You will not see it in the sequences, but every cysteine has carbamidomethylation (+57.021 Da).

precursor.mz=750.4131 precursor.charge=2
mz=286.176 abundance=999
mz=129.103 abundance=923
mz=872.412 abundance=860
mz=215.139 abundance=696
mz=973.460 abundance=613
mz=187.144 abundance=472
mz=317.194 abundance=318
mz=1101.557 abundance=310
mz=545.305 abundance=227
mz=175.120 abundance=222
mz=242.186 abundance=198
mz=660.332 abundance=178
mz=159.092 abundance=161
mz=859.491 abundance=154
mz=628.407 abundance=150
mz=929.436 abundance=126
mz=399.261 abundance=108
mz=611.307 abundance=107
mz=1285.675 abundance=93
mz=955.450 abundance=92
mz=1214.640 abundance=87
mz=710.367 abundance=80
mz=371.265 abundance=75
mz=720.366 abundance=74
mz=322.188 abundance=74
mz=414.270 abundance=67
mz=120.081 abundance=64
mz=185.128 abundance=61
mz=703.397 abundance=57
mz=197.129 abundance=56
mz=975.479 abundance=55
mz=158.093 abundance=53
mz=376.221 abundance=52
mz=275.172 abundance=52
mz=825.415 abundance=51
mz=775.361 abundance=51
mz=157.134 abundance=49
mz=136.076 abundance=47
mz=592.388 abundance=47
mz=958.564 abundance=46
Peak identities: 175.120 y1; 317.194 y3; 545.305 y5; 660.332 y6; 775.361 y7; 872.412 y8; 973.460 y9; 1101.557 y10; 1214.640 y11; 1285.675 y12; 215.139 b2; 286.176 b3; 399.261 b4; 628.407 b6; 158.093 y1-NH3; 955.450 y9-H2O; 197.129 b2-H2O; 187.144 a2; 371.265 a4; 157.134 LA-CO internal; 185.128 LA internal; 242.186 LK internal; 414.270 ALKT internal
First choice: TLALKTPDDLDAAR
Conf.: 90%
Runners-up: none
Modified residues: none
Molecular formula: C64H110N18O23
Precursor error: +8.3 ppm
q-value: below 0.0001
Source protein: Malonyl CoA-acyl carrier protein transacylase (OGH68_10880, A0ABY6I4P2)
Location: 283-296
Observed mass: 1498.812 Da

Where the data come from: The sample was taken from Streptomyces peucetius subsp. caesius. Proteins were subjected to digestion with trypsin. The spectra come from Q Exactive HF, and fragmentation was by HCD.